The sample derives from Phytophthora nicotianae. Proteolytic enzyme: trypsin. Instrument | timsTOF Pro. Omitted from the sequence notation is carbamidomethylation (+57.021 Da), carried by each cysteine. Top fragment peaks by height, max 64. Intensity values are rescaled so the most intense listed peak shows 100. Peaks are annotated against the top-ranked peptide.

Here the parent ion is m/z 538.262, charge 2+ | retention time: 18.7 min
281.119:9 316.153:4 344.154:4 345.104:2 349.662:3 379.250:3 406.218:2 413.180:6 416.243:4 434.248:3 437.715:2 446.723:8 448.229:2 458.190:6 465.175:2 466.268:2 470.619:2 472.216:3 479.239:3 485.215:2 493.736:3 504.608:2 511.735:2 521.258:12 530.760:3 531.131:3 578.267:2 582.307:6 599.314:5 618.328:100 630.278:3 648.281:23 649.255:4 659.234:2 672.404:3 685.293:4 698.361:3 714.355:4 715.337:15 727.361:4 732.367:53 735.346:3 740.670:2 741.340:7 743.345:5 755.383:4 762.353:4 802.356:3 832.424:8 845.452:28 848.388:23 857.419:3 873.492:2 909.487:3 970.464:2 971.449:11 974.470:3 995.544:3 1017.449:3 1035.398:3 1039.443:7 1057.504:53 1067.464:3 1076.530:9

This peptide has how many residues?
The peptide is 9 residues long.

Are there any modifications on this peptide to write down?
No.

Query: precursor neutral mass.
1074.509 Da, obtained as 2 × (m/z − 1.00728).

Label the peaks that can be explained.
a3 at 316.15, y3 at 434.25, b4 at 458.19, int(NPSW) at 485.22, y5 at 618.33, y6-H2O at 714.36, y6-NH3 at 715.34, y6 at 732.37, y7 at 845.45

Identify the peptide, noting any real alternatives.
DDLNPSWTK (confidence 98%)

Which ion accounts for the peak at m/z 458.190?
Assignment for m/z 458.190: b4, i.e. the first 4 residues (DDLN), charge 1+.

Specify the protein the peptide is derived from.
C2 domain-containing protein (L914_16950, W2MJ08), residues 61 to 69 (not unique: other genes encoding it, 3).

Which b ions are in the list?
b4.